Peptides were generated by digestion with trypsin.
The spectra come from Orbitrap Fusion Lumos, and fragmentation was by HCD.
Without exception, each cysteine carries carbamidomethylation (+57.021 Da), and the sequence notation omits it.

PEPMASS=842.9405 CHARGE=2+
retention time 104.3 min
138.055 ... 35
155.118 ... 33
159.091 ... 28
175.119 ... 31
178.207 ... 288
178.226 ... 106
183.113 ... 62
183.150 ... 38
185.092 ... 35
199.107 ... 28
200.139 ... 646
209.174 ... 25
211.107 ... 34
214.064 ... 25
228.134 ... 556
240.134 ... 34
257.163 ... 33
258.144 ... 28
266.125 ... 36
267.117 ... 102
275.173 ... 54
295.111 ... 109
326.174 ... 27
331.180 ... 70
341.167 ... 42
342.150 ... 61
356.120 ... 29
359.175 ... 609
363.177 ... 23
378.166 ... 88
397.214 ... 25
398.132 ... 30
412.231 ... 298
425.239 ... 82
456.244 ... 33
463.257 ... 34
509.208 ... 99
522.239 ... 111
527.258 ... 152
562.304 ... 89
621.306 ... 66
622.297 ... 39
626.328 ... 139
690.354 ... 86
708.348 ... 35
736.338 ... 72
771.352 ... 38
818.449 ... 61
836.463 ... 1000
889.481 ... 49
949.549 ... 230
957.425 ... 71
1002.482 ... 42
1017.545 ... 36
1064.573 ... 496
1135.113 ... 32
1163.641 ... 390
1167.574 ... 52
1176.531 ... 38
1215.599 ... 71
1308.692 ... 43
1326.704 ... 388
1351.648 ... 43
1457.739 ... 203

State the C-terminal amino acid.
Lysine, i.e. K.

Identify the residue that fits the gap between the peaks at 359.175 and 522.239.
The distance between the peaks is 163.064, which fits the residue mass of tyrosine (Y), 163.063.

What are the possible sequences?
* NLMYVDIPIVDHQK (confident, 99%)

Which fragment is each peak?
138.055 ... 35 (none)
155.118 ... 33 (none)
159.091 ... 28 (none)
175.119 ... 31 (none)
178.207 ... 288 (none)
178.226 ... 106 (none)
183.113 ... 62 (none)
183.150 ... 38 (none)
185.092 ... 35 (none)
199.107 ... 28 (none)
200.139 ... 646 (a2)
209.174 ... 25 (none)
211.107 ... 34 (b2-NH3)
214.064 ... 25 (none)
228.134 ... 556 (b2)
240.134 ... 34 (none)
257.163 ... 33 (y2-H2O)
258.144 ... 28 (y2-NH3)
266.125 ... 36 (internal HQ)
267.117 ... 102 (internal MY-CO)
275.173 ... 54 (y2)
295.111 ... 109 (internal MY)
326.174 ... 27 (internal DIP)
331.180 ... 70 (a3)
341.167 ... 42 (b3-H2O)
342.150 ... 61 (b3-NH3)
356.120 ... 29 (none)
359.175 ... 609 (b3)
363.177 ... 23 (none)
378.166 ... 88 (internal YVD)
397.214 ... 25 (none)
398.132 ... 30 (none)
412.231 ... 298 (y3)
425.239 ... 82 (internal VDIP)
456.244 ... 33 (none)
463.257 ... 34 (none)
509.208 ... 99 (internal MYVD)
522.239 ... 111 (b4)
527.258 ... 152 (y4)
562.304 ... 89 (none)
621.306 ... 66 (b5)
622.297 ... 39 (none)
626.328 ... 139 (y5)
690.354 ... 86 (internal PIVDHQ)
708.348 ... 35 (none)
736.338 ... 72 (b6)
771.352 ... 38 (none)
818.449 ... 61 (y7-H2O)
836.463 ... 1000 (y7)
889.481 ... 49 (none)
949.549 ... 230 (y8)
957.425 ... 71 (none)
1002.482 ... 42 (none)
1017.545 ... 36 (none)
1064.573 ... 496 (y9)
1135.113 ... 32 (none)
1163.641 ... 390 (y10)
1167.574 ... 52 (none)
1176.531 ... 38 (none)
1215.599 ... 71 (none)
1308.692 ... 43 (y11-H2O)
1326.704 ... 388 (y11)
1351.648 ... 43 (none)
1457.739 ... 203 (y12)

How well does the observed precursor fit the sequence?
Calculated m/z: 842.9400; error: +0.6 ppm.

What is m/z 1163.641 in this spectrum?
The ion y10 gives the peak at m/z 1163.641; it corresponds to the last 10 residues (VDIPIVDHQK), charge 1+.

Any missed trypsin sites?
None.

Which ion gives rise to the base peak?
Peak at m/z 836.463, assigned y7: the last 7 residues (PIVDHQK), charge 1+.